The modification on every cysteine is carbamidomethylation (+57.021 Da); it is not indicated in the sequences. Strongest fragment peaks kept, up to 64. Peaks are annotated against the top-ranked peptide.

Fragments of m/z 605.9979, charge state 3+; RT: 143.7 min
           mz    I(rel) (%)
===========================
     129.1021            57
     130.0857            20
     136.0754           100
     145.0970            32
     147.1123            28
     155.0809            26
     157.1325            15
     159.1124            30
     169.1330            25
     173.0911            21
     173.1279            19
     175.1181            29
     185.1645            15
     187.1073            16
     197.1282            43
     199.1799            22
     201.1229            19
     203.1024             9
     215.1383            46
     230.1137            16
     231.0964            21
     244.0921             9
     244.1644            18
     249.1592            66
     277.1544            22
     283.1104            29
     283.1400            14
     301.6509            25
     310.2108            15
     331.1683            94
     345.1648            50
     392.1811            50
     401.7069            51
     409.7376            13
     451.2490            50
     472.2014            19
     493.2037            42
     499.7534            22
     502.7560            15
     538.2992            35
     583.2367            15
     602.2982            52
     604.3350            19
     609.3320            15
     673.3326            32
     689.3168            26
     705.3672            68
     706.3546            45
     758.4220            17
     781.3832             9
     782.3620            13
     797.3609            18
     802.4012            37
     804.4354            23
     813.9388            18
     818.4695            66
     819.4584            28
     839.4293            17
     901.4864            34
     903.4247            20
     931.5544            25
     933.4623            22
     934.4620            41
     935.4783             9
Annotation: 147.1123: y(1), 604.3350: y(5), 818.4695: y(7), 409.7376: y(7)++, 931.5544: y(8), 758.4220: y(13)++, 173.0911: b(2), 129.1021: y(1)-H2O, 130.0857: y(1)-NH3, 813.9388: y(14)-NH3++, 155.0809: b(2)-H2O, 283.1400: b(3)-H2O, 145.0970: a(2)
ID: ATQLENDLILTTNNKK 0.90
Modified residues: none
Theoretical neutral mass: 1814.9738 Da
Bond coverage: 6 of 15
Source protein: Tropomyosin (TRIADDRAFT_60383, B3S827)
Protein positions: 148-163
Observed mass: 1814.972 Da
Order not shown by the fragments: A1-T2, L4-L8, L10-T11, T12-K15

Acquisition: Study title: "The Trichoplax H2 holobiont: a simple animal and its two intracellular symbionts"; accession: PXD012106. The sample derives from Trichoplax sp. H2. Conditions of this sample: material: whole animals. Proteolytic enzyme: trypsin. Measured on Q Exactive (HCD).